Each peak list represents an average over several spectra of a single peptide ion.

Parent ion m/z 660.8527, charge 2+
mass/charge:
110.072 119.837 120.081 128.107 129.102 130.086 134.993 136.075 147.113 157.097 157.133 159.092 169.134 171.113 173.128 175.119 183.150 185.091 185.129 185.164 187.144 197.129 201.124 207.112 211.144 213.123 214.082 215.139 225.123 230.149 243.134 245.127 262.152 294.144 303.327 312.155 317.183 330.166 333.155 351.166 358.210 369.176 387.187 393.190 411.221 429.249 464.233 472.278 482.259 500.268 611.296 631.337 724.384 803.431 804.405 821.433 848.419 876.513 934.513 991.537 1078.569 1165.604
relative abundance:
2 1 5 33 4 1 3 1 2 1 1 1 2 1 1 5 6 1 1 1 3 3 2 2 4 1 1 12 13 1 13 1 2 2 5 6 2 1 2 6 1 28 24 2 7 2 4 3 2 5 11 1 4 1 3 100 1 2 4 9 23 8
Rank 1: [+42.0106]-ISSGLPIFAMSR, probability 0.99
PTMs: acetylation on the N-terminus
Intensity explained: 85%
What each peak is:
y1	175.12
y2	262.15
y3	393.19
y4	464.23
y5	611.30
y6	724.38
y7	821.43
y7++	411.22
y8	934.51
y9	991.54
y10	1078.57
y11	1165.60
b2	243.13
b3	330.17
b4	387.19
b5	500.27
y2-NH3	245.13
y7-H2O	803.43
y7-NH3	804.41
b2-H2O	225.12
b3-H2O	312.16
b4-H2O	369.18
b5-H2O	482.26
a1	128.11
a2	215.14
a5	472.28
internal-GL	171.11
internal-LP-CO	183.15
internal-LP	211.14
internal-PIF	358.21
internal-PIFA	429.25
immonium F	120.08

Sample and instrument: Sample from Escherichia coli. The spectra were recorded with HCD fragmentation.